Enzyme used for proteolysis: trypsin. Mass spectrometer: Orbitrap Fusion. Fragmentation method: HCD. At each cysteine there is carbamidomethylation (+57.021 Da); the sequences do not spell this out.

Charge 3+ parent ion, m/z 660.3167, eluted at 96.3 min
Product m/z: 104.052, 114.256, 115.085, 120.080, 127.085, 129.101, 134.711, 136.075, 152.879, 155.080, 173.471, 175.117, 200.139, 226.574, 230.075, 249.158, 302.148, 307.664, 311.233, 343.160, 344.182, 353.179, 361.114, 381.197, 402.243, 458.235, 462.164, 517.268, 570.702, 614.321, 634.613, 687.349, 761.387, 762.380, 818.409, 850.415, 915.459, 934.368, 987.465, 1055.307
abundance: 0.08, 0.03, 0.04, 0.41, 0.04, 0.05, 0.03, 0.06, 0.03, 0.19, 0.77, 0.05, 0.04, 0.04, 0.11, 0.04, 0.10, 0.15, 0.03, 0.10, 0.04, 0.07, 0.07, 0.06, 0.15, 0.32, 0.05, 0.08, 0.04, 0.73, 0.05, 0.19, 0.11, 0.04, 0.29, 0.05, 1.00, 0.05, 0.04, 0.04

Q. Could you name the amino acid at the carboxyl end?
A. R (arginine).

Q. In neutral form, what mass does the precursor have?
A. Using (m/z − 1.00728) × 3, the mass is 1977.928 Da.

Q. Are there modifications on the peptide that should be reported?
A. Negative.

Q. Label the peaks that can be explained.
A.
915.459	y8
614.321	y5
120.080	F immonium
458.235	y8^2+
818.409	y7
155.080	PG internal
307.664	y5^2+
402.243	y3
230.075	DN internal
761.387	y6
343.160	IDN internal
302.148	PGF internal
104.052	M immonium
517.268	y4
361.114	b4
381.197	y6^2+
462.164	b5
175.117	y1
127.085	PG-28 internal

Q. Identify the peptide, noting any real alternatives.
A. {"GGMDTFIDNLPGFPDNIR": 0.99}

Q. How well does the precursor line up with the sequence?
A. Error in ppm: +1.4 (calculated m/z 660.3158).

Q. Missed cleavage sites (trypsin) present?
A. None present.